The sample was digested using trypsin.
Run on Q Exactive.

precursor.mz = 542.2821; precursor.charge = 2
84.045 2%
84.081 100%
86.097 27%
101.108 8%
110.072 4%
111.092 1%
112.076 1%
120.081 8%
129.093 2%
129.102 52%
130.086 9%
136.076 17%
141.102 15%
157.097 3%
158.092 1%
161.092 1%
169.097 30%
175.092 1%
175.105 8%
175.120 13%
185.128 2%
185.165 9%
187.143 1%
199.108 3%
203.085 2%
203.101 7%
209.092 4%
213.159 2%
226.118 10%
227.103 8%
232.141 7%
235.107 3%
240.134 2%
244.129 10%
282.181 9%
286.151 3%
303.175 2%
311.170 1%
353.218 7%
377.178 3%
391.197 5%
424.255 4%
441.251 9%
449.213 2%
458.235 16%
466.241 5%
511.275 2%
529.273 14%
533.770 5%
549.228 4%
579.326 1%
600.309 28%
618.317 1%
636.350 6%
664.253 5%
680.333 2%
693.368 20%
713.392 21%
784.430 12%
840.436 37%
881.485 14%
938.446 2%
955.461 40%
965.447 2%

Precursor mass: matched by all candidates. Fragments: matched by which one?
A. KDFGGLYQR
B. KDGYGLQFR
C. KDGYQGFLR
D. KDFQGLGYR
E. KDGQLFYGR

Choose A, KDFGGLYQR. How many b and y ions match? 11 for A, 4 for B, 4 for C, 6 for D and 5 for E.

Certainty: almost certain, 99%
Marked peaks: 175.120: y1, 303.175: y2, 466.241: y3, 579.326: y4, 636.350: y5, 693.368: y6, 840.436: y7, 955.461: y8, 244.129: b2, 391.197: b3, 618.317: b6, 158.092: y1-NH3, 286.151: y2-NH3, 449.213: y3-NH3, 938.446: y8-NH3, 226.118: b2-H2O, 227.103: b2-NH3, 600.309: b6-H2O, 101.108: a1, 533.770: parent-NH3 2+, 84.045: imm Q-NH3, 84.081: imm K-NH3, 86.097: imm L/I, 120.081: imm F, 136.076: imm Y
Probable co-eluting peptide: TTPALAAPEGR (2+), giving 203.101: b2, 232.141: y2, 458.235: y4, 529.273: y5, 713.392: y7, 784.430: y8, 881.485: y9